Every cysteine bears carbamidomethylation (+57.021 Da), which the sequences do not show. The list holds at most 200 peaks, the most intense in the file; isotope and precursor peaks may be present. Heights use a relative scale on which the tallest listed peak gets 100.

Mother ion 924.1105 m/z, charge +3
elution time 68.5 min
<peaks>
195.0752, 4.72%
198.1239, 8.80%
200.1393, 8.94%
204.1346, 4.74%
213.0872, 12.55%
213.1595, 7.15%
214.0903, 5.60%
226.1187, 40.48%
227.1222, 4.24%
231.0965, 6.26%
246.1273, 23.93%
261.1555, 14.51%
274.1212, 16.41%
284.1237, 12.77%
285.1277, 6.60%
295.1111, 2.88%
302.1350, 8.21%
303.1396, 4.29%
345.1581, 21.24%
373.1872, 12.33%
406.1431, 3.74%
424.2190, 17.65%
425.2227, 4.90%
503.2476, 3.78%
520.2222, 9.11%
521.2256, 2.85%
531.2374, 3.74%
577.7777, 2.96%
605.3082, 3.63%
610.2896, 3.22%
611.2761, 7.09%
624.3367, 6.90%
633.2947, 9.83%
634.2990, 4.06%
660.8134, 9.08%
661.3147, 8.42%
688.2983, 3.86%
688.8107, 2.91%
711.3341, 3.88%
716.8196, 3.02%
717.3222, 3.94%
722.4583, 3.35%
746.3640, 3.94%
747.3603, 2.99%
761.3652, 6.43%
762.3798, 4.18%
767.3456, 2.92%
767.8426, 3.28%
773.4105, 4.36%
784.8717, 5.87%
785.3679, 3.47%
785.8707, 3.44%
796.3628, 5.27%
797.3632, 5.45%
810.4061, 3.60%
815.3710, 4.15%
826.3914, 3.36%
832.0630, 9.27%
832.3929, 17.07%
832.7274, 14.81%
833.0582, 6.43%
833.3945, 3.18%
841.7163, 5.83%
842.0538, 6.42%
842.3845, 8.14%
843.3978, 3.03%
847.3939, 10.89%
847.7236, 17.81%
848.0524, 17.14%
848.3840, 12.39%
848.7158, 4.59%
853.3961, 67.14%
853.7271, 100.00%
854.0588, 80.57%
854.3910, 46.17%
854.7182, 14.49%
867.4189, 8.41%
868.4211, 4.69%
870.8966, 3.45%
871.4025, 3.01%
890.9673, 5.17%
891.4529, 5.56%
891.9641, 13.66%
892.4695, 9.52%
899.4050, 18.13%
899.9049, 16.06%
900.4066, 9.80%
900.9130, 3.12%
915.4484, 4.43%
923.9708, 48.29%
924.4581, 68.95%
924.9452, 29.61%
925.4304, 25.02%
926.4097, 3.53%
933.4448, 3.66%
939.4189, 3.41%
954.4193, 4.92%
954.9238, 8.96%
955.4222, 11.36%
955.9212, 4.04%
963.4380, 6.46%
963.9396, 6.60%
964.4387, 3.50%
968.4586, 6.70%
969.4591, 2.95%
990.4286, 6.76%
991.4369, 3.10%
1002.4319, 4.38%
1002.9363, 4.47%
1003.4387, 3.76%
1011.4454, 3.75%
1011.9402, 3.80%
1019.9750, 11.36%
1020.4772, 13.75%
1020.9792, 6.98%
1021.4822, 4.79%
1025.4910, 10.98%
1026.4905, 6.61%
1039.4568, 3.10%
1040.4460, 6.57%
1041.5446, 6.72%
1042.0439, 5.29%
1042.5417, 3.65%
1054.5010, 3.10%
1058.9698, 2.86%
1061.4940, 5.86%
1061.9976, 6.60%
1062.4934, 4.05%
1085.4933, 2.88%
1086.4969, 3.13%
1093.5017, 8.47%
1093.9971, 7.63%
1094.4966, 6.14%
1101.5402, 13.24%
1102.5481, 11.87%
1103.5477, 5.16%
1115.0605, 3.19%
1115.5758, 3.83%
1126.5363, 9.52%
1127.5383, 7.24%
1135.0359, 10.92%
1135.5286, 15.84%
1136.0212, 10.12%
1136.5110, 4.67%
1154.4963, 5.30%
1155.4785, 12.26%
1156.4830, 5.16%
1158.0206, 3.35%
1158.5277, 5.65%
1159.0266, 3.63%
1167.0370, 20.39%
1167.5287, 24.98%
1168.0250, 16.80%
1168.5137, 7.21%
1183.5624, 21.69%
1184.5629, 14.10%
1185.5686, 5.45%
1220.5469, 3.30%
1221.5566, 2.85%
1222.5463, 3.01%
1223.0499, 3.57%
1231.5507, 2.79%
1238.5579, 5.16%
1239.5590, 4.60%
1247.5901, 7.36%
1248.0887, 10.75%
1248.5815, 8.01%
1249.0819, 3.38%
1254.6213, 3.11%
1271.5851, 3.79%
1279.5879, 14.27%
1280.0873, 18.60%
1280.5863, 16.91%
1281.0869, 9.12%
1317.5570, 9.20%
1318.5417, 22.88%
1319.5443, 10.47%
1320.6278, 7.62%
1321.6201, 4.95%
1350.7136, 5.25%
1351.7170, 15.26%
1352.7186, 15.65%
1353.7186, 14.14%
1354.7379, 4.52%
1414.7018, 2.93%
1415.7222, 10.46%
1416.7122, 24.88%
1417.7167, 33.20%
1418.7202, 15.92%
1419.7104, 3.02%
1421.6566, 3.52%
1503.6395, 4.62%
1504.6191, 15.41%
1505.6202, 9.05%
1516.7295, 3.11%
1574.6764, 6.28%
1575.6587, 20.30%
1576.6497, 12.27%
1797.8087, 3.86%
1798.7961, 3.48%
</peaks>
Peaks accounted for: 204.1346 (y(2)) | 213.1595 (b(2)) | 261.1555 (y(3)) | 373.1872 (int PQF) | 424.2190 (y(4)) | 425.2227 (y(4) M+1) | 520.2222 (int PQFM[Oxidation]) | 521.2256 (int PQFM[Oxidation] M+1) | 624.3367 (y(6)) | 660.8134 (y(14)²⁺) | 661.3147 (y(14)²⁺ M+1) | 711.3341 (y(15)²⁺) | 761.3652 (int PQFM[Oxidation]LQ) | 784.8717 (y(16)²⁺) | 785.3679 (y(16)²⁺ M+1) | 785.8707 (y(16)²⁺ M+2) | 810.4061 (y(8)) | 853.3961 (y(25)³⁺) | 853.7271 (y(25)³⁺ M+1) | 854.0588 (y(25)³⁺ M+2) | 854.3910 (y(25)³⁺ M+3) | 867.4189 (y(9)) | 868.4211 (y(9) M+1) | 870.8966 (y(18)²⁺) | 871.4025 (y(18)²⁺ M+1) | 899.4050 (y(19)²⁺) | 899.9049 (y(19)²⁺ M+1) | 900.4066 (y(19)²⁺ M+2) | 900.9130 (y(19)²⁺ M+3) | 954.4193 (y(20)-H2O²⁺) | 954.9238 (y(20)-NH3²⁺) | 955.4222 (y(20)-NH3²⁺ M+1) | 955.9212 (y(20)-NH3²⁺ M+2) | 963.4380 (y(20)²⁺) | 963.9396 (y(20)²⁺ M+1) | 964.4387 (y(20)²⁺ M+2) | 968.4586 (y(10)) | 969.4591 (y(10) M+1) | 1019.9750 (y(21)²⁺) | 1020.4772 (y(21)²⁺ M+1) | 1020.9792 (y(21)²⁺ M+2) | 1021.4822 (y(21)²⁺ M+3) | 1025.4910 (y(11)) | 1026.4905 (y(11) M+1) | 1061.4940 (y(22)-CH4SO²⁺) | 1061.9976 (y(22)-CH4SO²⁺ M+1) | 1062.4934 (y(22)-CH4SO²⁺ M+2) | 1093.5017 (y(22)²⁺) | 1093.9971 (y(22)²⁺ M+1) | 1094.4966 (y(22)²⁺ M+2) | 1126.5363 (y(12)) | 1127.5383 (y(12) M+1) | 1135.0359 (y(23)-CH4SO²⁺) | 1135.5286 (y(23)-CH4SO²⁺ M+1) | 1136.0212 (y(23)-CH4SO²⁺ M+2) | 1158.0206 (y(23)-H2O²⁺) | 1158.5277 (y(23)-NH3²⁺) | 1159.0266 (y(23)-NH3²⁺ M+1) | 1167.0370 (y(23)²⁺) | 1167.5287 (y(23)²⁺ M+1) | 1168.0250 (y(23)²⁺ M+2) | 1183.5624 (y(13)) | 1184.5629 (y(13) M+1) | 1185.5686 (y(13) M+2) | 1222.5463 (y(24)-NH3²⁺) | 1223.0499 (y(24)-NH3²⁺ M+1) | 1247.5901 (y(25)-CH4SO²⁺) | 1248.0887 (y(25)-CH4SO²⁺ M+1) | 1248.5815 (y(25)-CH4SO²⁺ M+2) | 1249.0819 (y(25)-CH4SO²⁺ M+3) | 1279.5879 (y(25)²⁺) | 1280.0873 (y(25)²⁺ M+1) | 1280.5863 (y(25)²⁺ M+2) | 1281.0869 (y(25)²⁺ M+3) | 1320.6278 (y(14)) | 1321.6201 (y(14) M+1) | 1421.6566 (y(15)) | 1797.8087 (y(19))
Interpretation: VIPQFM[Oxidation]LQGGDFTHGTGTGGESIYGGK 0.99
PTMs: oxidation on M6 | Error: +1.0 ppm | Source protein: Peptidyl-prolyl cis-trans isomerase (Esi_0079_0074, D7G6P5) | Order not shown by the fragments: V1-I2, P3-Q4, G10-D11, G20-E21, S22-I23, G26-K27

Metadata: Sampled organism(s): Ectocarpus siliculosus. Recorded for this sample: strain: Ec32; material: histones from isolated nuclei; extract: acid-extracted histones, SDS-PAGE gel band, protease digest. The digestion used trypsin. Instrument: Q Exactive HF-X; fragmentation: HCD.